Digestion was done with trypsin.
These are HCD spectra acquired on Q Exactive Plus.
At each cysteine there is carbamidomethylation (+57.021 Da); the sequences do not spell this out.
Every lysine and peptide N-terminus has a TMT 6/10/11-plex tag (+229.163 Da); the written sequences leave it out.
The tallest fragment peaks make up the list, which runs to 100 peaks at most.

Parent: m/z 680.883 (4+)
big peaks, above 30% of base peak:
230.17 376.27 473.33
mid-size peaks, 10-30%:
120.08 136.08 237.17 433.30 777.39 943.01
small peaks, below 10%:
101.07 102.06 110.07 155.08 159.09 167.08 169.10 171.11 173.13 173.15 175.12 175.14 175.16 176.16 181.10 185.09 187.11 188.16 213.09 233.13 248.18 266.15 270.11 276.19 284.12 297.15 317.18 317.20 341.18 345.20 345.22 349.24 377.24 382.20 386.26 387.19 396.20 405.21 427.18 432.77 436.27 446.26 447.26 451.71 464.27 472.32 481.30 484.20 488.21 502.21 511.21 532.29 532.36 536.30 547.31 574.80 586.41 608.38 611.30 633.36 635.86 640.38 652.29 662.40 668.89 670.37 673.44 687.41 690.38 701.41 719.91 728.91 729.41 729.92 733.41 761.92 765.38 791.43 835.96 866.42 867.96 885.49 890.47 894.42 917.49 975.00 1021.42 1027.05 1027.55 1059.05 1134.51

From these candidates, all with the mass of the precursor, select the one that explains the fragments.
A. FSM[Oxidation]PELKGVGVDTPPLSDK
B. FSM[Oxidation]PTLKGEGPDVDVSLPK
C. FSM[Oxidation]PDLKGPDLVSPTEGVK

B, peptide FSM[Oxidation]PTLKGEGPDVDVSLPK.

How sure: very high
Ion assignments: 473.33: y2, 230.17: intact tag, 376.27: y1, 237.17: y2²⁺, 120.08: imm. F, 640.38: b7²⁺, 733.41: b9²⁺, 975.00: b14²⁺, 673.44: y4, 270.11: int GPD, 611.30: b3, 867.96: b12²⁺, 464.27: b2, 377.24: b1, 761.92: b10²⁺, 1059.05: b16-H2O²⁺, 102.06: imm. E, 547.31: b3-CH4SO, 349.24: a1, 427.18: int PDVD, 284.12: int EGP, 586.41: y3, 446.26: b2-H2O, 668.89: b8²⁺, 917.49: b13²⁺, 436.27: a2